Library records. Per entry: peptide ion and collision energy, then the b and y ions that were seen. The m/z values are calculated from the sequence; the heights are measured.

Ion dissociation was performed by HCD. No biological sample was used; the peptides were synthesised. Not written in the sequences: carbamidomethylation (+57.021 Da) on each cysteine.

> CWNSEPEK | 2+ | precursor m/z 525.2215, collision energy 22
147.11|10 y1,276.16|2 y2,347.12|44 b2,373.21|49 y3,
461.16|13 b3,502.25|10 y4,548.19|2 b4,589.28|27 y5,
677.23|14 b5,703.33|100 y6,889.41|12 y7,903.33|5 b7

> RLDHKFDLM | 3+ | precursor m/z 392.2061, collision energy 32
150.06|97 y1,325.69|37 b5^2+,385.22|100 b3,399.22|36 b6^2+,
456.74|41 b7^2+,522.28|56 b4,650.37|8 b5,912.47|9 b7

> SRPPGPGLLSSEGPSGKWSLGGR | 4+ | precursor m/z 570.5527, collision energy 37
175.12|71 y1,232.14|7 y2,244.14|9 b2,289.16|27 y3,
325.17|25 b7^2+,348.86|7 y10^3+,381.72|42 b8^2+,402.25|17 y4,
438.26|26 b9^2+,474.26|8 y9^2+,489.28|54 y5,495.27|46 b5,
522.78|44 y10^2+,551.29|100 y11^2+,589.81|11 b12^2+,615.81|33 y12^2+,
649.34|95 b7,659.33|52 y13^2+,666.85|8 b14^2+,675.36|69 y6,
702.85|88 y14^2+,759.39|24 y15^2+,762.43|86 b8,803.45|13 y7,
860.47|22 y8,875.51|9 b9,947.51|16 y9,1044.56|22 y10,
1101.58|23 y11

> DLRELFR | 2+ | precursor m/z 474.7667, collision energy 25
175.12|5 y1,229.12|1 b2,322.19|1 y2,360.71|2 y5^2+,
385.22|1 b3,417.25|100 y6^2+,435.27|2 y3,514.26|1 b4,
564.31|2 y4,627.35|2 b5,774.41|4 b6

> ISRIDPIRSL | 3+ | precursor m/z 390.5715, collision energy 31
132.10|11 y1,201.12|2 b2,219.13|2 y2,293.19|5 y5^2+,
357.22|5 b3,375.24|13 y3,470.31|2 b4,485.30|4 y8^2+,
488.32|12 y4,519.81|3 b9^2+,528.81|100 y9^2+,585.37|68 y5,
682.39|5 b6,700.40|6 y6,813.48|5 y7

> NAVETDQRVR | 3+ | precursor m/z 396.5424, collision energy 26
175.12|6 y1,186.09|11 b2,274.19|1 y2,279.68|51 y4^2+,
285.16|5 b3,337.19|6 y5^2+,387.71|23 y6^2+,430.29|1 y3,
452.24|73 y7^2+,501.77|100 y8^2+,537.29|22 y9^2+,558.35|1 y4,
774.42|1 y6

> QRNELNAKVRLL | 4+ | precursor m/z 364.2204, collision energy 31
132.10|9 y1,245.19|5 y2,285.17|8 b2,314.73|12 y5^2+,
350.25|13 y6^2+,401.29|19 y3,407.27|22 y7^2+,463.81|7 y8^2+,
500.36|100 y4,628.45|44 y5,641.34|3 b5,699.49|29 y6,
813.53|14 y7

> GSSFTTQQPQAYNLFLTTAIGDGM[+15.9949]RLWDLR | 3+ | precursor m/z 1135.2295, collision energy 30
175.12|7 y1,288.20|79 y2,480.21|9 b5,581.26|5 b6,
709.32|8 b7,837.37|20 b8,1054.55|8 y18^2+,1062.55|16 y8,
1171.60|6 y20^2+,1235.63|6 y21^2+,1284.16|100 y22^2+,1412.22|11 y24^2+,
1462.74|9 y25^2+

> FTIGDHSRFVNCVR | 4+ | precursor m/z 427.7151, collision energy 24
175.12|5 y1,249.12|8 b2,392.20|9 y9^3+,430.54|2 y10^3+,
449.55|18 y11^3+,487.25|97 y12^3+,519.27|12 y8^2+,520.93|59 y13^3+,
587.80|15 y9^2+,645.31|7 y10^2+,673.82|100 y11^2+,730.36|5 y12^2+